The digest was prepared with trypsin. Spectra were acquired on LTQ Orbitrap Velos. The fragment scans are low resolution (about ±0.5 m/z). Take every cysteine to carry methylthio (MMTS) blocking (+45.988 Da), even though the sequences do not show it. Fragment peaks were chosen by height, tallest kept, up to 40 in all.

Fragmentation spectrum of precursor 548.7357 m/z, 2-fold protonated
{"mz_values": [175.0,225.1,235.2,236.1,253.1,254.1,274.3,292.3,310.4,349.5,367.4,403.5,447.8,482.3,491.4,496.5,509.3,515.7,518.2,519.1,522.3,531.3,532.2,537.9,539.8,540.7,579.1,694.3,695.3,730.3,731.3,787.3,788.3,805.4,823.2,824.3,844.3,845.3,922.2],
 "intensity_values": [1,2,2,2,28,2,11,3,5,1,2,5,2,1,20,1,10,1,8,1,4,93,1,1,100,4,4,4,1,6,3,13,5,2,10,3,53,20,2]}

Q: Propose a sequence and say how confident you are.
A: DHGGPDDEVR [high]

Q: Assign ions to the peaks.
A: parent-H2O 2+ at 539.8 | y(8) at 844.3 | b(2) at 253.1 | y(9) 2+ at 491.4 | y(8) isotope at 845.3 | y(7) at 787.3 | y(2) at 274.3 | b(8) at 823.2 | y(4) at 518.2 | y(6) at 730.3 | y(7) isotope at 788.3 | b(7) at 694.3 | b(6) at 579.1 | b(8) isotope at 824.3 | b(3)-H2O at 292.3 | y(6) isotope at 731.3 | b(2)-H2O at 235.2 | b(7) isotope at 695.3 | y(4) isotope at 519.1

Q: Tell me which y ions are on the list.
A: y2, y4, y6, y7, y8 and y9.

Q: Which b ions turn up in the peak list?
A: b2, b6, b7 and b8.